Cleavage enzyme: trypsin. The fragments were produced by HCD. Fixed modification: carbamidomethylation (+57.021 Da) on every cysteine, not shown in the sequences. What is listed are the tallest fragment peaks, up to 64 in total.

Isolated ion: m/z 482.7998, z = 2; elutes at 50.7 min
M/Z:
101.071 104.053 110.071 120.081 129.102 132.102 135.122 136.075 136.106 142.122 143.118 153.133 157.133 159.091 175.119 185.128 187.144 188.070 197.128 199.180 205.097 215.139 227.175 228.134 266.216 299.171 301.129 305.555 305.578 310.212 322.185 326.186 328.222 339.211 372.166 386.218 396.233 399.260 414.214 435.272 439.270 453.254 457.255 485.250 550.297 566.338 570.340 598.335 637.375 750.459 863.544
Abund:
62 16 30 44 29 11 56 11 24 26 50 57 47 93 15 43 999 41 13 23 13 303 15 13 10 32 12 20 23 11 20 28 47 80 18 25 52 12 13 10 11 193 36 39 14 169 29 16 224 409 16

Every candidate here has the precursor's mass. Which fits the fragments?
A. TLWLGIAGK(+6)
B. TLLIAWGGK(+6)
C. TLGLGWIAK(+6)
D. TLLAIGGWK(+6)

Option D, TLLAIGGWK(+6). For the b and y ions, the match counts are 4 for A, 7 for B, 4 for C and 11 for D.

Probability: 0.99
Marked peaks:
- 135.122: y(1)-18
- 136.106: y(1)-17
- 153.133: y(1)
- 157.133: int LA-28
- 159.091: imm(W)
- 185.128: int LA
- 187.144: a(2)
- 197.128: b(2)-18
- 199.180: int LL-28
- 215.139: b(2)
- 227.175: int LL
- 228.134: int IGG
- 299.171: int AIGG
- 301.129: int GGW
- 310.212: b(3)-18
- 322.185: y(2)-17
- 328.222: b(3)
- 339.211: y(2)
- 396.233: y(3)
- 399.260: b(4)
- 414.214: int IGGW
- 453.254: y(4)
- 566.338: y(5)
- 637.375: y(6)
- 750.459: y(7)
- 863.544: y(8)